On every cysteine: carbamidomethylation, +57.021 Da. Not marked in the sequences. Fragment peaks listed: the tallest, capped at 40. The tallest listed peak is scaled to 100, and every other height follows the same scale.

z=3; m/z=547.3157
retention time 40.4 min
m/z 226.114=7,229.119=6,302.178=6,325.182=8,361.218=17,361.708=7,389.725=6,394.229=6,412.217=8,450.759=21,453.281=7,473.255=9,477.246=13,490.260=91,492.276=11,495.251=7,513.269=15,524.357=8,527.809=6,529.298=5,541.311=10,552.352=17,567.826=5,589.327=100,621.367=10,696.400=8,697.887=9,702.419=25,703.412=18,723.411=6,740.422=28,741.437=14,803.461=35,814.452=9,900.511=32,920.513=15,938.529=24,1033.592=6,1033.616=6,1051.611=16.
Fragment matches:
ion	m/z
y(3)	361.218
y(4)	490.260
y(5)	589.327
y(6)	702.419
y(7)	803.461
y(8)	900.511
y(8)++	450.759
b(4)	453.281
b(5)	552.352
b(7)	740.422
b(9)	938.529
b(10)	1051.611
y(9)-H2O++	492.276
y(13)-H2O++	697.887
b(6)-H2O	621.367
b(7)-H2O++	361.708
b(9)-H2O	920.513
a(5)	524.357
precursor-H2O+++	541.311
internal VE	229.119
internal PQVS	412.217
Sequence: KVPQVSTPTLVEVSR (prob. 99%)
Molecular formula: C72H126N20O23 | Monoisotopic mass: 1638.9305 Da | Mass error: -3.2 ppm | Bonds covered: 8 of 14 | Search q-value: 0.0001 | Residues whose order the peaks leave open: K1-Q4, S6-T7, V13-R15

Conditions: Taxon: Homo sapiens. Protease used: trypsin.